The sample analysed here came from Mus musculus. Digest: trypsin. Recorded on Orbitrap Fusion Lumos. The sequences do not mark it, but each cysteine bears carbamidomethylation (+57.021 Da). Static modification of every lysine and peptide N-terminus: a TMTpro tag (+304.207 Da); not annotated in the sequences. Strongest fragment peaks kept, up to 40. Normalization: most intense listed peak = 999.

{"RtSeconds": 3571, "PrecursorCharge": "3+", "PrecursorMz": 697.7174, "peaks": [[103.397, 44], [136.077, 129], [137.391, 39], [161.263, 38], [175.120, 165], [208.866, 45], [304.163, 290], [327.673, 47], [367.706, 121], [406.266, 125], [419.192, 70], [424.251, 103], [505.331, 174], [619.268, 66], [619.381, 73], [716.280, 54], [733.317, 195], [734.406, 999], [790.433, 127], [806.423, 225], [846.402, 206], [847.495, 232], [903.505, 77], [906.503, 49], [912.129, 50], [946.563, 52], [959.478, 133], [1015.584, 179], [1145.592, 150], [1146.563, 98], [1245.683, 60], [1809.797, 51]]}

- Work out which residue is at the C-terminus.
  That is arginine (R).

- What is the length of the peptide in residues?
  The peptide is 16 residues long.

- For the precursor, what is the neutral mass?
  2090.130 Da, the result of (m/z minus 1.00728) times 3.

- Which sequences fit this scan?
  * TVNDIVSVLLNAEDER, high, 99%

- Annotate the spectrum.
  734.406 -> b4, 304.163 -> y2, 847.495 -> b5, 846.402 -> y7, 733.317 -> y6, 1015.584 -> b7-H2O, 505.331 -> b2, 175.120 -> y1, 1145.592 -> y10, 959.478 -> y8, 406.266 -> b1, 619.381 -> b3, 419.192 -> y3, 619.268 -> y5, 716.280 -> y6-NH3, 946.563 -> b6

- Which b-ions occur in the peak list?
  b1, b2, b3, b4, b5 and b6.